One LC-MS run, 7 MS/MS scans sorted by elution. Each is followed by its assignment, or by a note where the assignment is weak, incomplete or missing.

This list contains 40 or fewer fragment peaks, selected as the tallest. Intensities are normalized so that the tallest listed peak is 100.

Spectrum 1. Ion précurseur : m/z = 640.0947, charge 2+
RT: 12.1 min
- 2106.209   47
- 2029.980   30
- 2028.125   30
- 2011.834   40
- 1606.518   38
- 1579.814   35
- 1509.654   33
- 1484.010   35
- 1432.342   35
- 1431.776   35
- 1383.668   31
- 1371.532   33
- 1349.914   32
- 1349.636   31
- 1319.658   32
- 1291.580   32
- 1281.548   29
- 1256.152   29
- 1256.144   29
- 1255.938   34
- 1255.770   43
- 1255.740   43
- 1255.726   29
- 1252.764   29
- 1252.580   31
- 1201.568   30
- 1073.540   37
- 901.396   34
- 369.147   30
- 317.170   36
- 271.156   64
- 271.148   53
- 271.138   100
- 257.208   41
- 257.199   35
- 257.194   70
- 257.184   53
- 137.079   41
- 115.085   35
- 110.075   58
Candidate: not identified

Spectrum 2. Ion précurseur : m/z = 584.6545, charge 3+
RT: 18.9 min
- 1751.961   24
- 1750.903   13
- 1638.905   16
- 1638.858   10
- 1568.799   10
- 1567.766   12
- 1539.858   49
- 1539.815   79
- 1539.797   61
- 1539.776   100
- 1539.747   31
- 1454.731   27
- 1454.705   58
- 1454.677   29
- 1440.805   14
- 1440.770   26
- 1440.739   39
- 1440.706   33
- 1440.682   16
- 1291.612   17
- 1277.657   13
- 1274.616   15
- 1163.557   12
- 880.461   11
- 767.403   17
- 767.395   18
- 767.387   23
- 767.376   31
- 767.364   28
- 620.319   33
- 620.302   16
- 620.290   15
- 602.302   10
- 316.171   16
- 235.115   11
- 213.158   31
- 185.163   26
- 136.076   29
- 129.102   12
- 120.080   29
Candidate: IVVYTGDRTVMGRIAT (0.90)
Calculated monoisotopic mass: 1750.9400 Da
Intensity explained: 25%
Fragment annotation:
- 1751.961   24 precursor
- 1750.903   13 ?
- 1638.905   16 ?
- 1638.858   10 y15
- 1568.799   10 ?
- 1567.766   12 ?
- 1539.858   49 ?
- 1539.815   79 ?
- 1539.797   61 y14
- 1539.776   100 ?
- 1539.747   31 ?
- 1454.731   27 ?
- 1454.705   58 ?
- 1454.677   29 ?
- 1440.805   14 ?
- 1440.770   26 ?
- 1440.739   39 y13
- 1440.706   33 ?
- 1440.682   16 ?
- 1291.612   17 ?
- 1277.657   13 y12
- 1274.616   15 b12-H2O
- 1163.557   12 ?
- 880.461   11 ?
- 767.403   17 ?
- 767.395   18 ?
- 767.387   23 ?
- 767.376   31 ?
- 767.364   28 ?
- 620.319   33 ?
- 620.302   16 ?
- 620.290   15 ?
- 602.302   10 ?
- 316.171   16 y6-NH3 2+
- 235.115   11 ?
- 213.158   31 b2
- 185.163   26 a2
- 136.076   29 Imm-Y
- 129.102   12 ?
- 120.080   29 ?

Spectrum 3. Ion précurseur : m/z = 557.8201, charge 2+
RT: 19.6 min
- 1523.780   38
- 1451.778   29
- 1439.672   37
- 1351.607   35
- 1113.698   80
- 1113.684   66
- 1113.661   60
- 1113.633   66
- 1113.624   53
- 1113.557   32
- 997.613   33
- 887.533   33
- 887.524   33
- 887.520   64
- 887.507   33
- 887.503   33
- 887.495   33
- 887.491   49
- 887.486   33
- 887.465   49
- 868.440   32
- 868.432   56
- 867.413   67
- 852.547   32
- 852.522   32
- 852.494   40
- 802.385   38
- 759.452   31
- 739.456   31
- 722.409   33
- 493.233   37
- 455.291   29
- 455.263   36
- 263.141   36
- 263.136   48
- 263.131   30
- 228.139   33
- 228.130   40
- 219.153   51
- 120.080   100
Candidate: VQQVQRLPF (0.75)
Fragment annotation:
- 1523.780   38 ?
- 1451.778   29 ?
- 1439.672   37 ?
- 1351.607   35 ?
- 1113.698   80 ?
- 1113.684   66 ?
- 1113.661   60 ?
- 1113.633   66 ?
- 1113.624   53 ?
- 1113.557   32 ?
- 997.613   33 ?
- 887.533   33 ?
- 887.524   33 ?
- 887.520   64 ?
- 887.507   33 y7
- 887.503   33 ?
- 887.495   33 ?
- 887.491   49 ?
- 887.486   33 ?
- 887.465   49 ?
- 868.440   32 ?
- 868.432   56 ?
- 867.413   67 ?
- 852.547   32 ?
- 852.522   32 ?
- 852.494   40 b7
- 802.385   38 ?
- 759.452   31 y6
- 739.456   31 ?
- 722.409   33 b6-NH3
- 493.233   37 ?
- 455.291   29 ?
- 455.263   36 b4
- 263.141   36 y2
- 263.136   48 ?
- 263.131   30 ?
- 228.139   33 ?
- 228.130   40 b2
- 219.153   51 ?
- 120.080   100 Imm-F

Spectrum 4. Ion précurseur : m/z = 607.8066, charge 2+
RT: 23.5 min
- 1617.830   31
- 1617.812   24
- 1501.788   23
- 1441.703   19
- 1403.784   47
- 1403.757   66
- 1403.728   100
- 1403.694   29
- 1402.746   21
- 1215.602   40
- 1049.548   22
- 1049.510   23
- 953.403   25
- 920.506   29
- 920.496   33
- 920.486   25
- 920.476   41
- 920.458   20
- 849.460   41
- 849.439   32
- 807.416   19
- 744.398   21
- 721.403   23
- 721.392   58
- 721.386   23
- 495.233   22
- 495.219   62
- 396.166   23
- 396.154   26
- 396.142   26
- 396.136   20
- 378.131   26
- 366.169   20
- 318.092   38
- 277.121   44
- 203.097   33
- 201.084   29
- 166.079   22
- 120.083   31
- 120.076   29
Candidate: EEHVIIQAEF (0.95)
Calculated monoisotopic mass: 1213.5979 Da
Intensity explained: 24%
Fragment annotation:
- 1617.830   31 ?
- 1617.812   24 ?
- 1501.788   23 ?
- 1441.703   19 ?
- 1403.784   47 ?
- 1403.757   66 ?
- 1403.728   100 ?
- 1403.694   29 ?
- 1402.746   21 ?
- 1215.602   40 ?
- 1049.548   22 ?
- 1049.510   23 b9
- 953.403   25 ?
- 920.506   29 ?
- 920.496   33 ?
- 920.486   25 b8
- 920.476   41 ?
- 920.458   20 ?
- 849.460   41 ?
- 849.439   32 b7
- 807.416   19 ?
- 744.398   21 ?
- 721.403   23 ?
- 721.392   58 ?
- 721.386   23 b6
- 495.233   22 ?
- 495.219   62 b4
- 396.166   23 ?
- 396.154   26 b3
- 396.142   26 ?
- 396.136   20 ?
- 378.131   26 b3-H2O
- 366.169   20 y3
- 318.092   38 ?
- 277.121   44 y2-H2O
- 203.097   33 ?
- 201.084   29 ?
- 166.079   22 ?
- 120.083   31 Imm-F
- 120.076   29 ?

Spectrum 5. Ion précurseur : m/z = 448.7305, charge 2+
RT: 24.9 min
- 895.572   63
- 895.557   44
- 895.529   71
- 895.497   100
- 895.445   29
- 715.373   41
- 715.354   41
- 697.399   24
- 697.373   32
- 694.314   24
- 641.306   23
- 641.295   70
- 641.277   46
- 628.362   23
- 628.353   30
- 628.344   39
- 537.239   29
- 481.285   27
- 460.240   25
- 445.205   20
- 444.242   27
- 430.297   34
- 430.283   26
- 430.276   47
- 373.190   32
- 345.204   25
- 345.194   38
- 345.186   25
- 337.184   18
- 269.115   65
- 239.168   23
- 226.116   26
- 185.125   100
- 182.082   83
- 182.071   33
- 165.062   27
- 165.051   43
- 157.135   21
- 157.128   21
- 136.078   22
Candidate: ALAPAGFSY (0.90)
Calculated monoisotopic mass: 895.4440 Da
Intensity explained: 38%
Fragment annotation:
- 895.572   63 ?
- 895.557   44 ?
- 895.529   71 ?
- 895.497   100 ?
- 895.445   29 ?
- 715.373   41 b8
- 715.354   41 ?
- 697.399   24 ?
- 697.373   32 b8-H2O
- 694.314   24 y7-H2O
- 641.306   23 ?
- 641.295   70 y6
- 641.277   46 ?
- 628.362   23 ?
- 628.353   30 ?
- 628.344   39 b7
- 537.239   29 ?
- 481.285   27 b6
- 460.240   25 ?
- 445.205   20 ?
- 444.242   27 ?
- 430.297   34 ?
- 430.283   26 ?
- 430.276   47 ?
- 373.190   32 internal-PAGF
- 345.204   25 ?
- 345.194   38 ?
- 345.186   25 ?
- 337.184   18 ?
- 269.115   65 y2
- 239.168   23 ?
- 226.116   26 internal-PAG
- 185.125   100 b2
- 182.082   83 y1
- 182.071   33 ?
- 165.062   27 ?
- 165.051   43 ?
- 157.135   21 a2
- 157.128   21 ?
- 136.078   22 Imm-Y

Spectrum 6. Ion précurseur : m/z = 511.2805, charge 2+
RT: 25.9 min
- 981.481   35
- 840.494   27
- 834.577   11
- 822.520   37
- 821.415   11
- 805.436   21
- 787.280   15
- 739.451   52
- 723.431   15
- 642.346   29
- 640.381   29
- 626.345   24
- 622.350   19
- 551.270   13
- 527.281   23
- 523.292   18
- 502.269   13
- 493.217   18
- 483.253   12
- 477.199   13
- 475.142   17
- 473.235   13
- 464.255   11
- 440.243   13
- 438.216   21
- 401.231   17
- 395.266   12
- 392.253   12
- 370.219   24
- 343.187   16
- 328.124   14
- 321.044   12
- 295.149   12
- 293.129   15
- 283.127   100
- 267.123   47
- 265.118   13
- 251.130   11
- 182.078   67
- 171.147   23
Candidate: VVGPSSVLTY (0.80)
Fragment annotation:
- 981.481   35 ?
- 840.494   27 b9
- 834.577   11 ?
- 822.520   37 ?
- 821.415   11 ?
- 805.436   21 y8-H2O
- 787.280   15 ?
- 739.451   52 b8
- 723.431   15 ?
- 642.346   29 ?
- 640.381   29 ?
- 626.345   24 b7
- 622.350   19 ?
- 551.270   13 ?
- 527.281   23 b6
- 523.292   18 ?
- 502.269   13 precursor-H2O 2+
- 493.217   18 ?
- 483.253   12 ?
- 477.199   13 ?
- 475.142   17 ?
- 473.235   13 ?
- 464.255   11 ?
- 440.243   13 b5
- 438.216   21 ?
- 401.231   17 internal-SVLT
- 395.266   12 ?
- 392.253   12 ?
- 370.219   24 ?
- 343.187   16 ?
- 328.124   14 ?
- 321.044   12 ?
- 295.149   12 ?
- 293.129   15 ?
- 283.127   100 y2
- 267.123   47 ?
- 265.118   13 y2-H2O
- 251.130   11 ?
- 182.078   67 y1
- 171.147   23 a2

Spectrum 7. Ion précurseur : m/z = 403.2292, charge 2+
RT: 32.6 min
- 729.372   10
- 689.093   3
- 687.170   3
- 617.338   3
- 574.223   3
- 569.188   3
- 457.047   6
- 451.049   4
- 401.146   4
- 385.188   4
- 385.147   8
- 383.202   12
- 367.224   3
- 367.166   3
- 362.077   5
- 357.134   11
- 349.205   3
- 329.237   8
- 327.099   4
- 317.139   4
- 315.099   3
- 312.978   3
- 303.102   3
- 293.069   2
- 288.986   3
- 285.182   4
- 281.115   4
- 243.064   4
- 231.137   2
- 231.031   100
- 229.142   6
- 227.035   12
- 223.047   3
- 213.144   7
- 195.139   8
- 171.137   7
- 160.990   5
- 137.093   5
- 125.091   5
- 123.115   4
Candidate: no reliable match

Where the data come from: Sample organism: Homo sapiens. Sample details: run type: fraction series; strain: IHW09031; material: HLA-homozygous B lymphoblastoid cells; medium: RPMI with 15% fetal bovine serum and sodium pyruvate; extract: HLA-DQ-bound peptides (SPVL3 antibody affinity eluate); fraction: RP-HPLC fraction 21. Note that the peptides were measured with no protease digestion. Spectra from TripleTOF 5600.